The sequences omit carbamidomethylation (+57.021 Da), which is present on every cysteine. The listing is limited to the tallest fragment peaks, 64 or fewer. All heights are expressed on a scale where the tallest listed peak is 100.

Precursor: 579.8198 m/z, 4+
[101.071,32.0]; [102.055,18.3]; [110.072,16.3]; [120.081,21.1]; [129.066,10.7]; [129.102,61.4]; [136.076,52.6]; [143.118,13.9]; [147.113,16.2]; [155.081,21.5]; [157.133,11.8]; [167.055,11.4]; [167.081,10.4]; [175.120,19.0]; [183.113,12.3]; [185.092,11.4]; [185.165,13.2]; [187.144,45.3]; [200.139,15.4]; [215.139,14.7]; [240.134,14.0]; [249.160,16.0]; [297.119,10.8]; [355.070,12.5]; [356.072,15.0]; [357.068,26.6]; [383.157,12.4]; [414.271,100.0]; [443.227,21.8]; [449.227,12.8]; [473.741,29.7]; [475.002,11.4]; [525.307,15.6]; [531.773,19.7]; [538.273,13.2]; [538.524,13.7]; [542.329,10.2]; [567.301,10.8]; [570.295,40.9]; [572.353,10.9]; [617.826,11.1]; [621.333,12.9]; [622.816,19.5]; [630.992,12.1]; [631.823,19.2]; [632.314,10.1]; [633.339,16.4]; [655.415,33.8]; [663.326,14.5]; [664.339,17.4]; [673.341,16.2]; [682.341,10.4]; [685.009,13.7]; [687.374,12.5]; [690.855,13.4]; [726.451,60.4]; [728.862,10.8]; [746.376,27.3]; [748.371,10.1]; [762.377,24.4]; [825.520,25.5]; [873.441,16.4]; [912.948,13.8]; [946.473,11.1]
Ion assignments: 147.113 (y1 +K); 414.271 (y4 +PGL); 542.329 (y5 +Q); 655.415 (y6 +L); 726.451 (y7 +A); 825.520 (y8 +V); 633.339 (b5); 762.377 (b6 +E); 631.823 (b11++); 682.341 (b12++ +T); 746.376 (b13++ +Q); 129.102 (y1-H2O); 525.307 (y5-NH3); 873.441 (b7-NH3); 622.816 (b11-H2O++); 673.341 (b12-H2O++); 101.071 (imm Q); 102.055 (imm E); 136.076 (imm Y)
Candidate sequences: {"YREALEKGDVTTQVALQPGLK": 0.99}
Theoretical neutral mass: 2315.2485 Da; Precursor mass error: +0.7 ppm; Intensity explained: 45%; Bond coverage: 10 of 20; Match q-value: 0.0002; Measured neutral mass: 2315.250 Da

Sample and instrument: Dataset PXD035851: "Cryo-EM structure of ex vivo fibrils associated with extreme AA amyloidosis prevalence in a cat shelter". Taxonomy: Felis catus. Experimental condition: strain: domestic short hair; material: kidney; health: AA amyloidosis with renal failure; setting: animal shelter. Protein cleavage by trypsin. Fragment spectra were generated by HCD and measured on Q Exactive.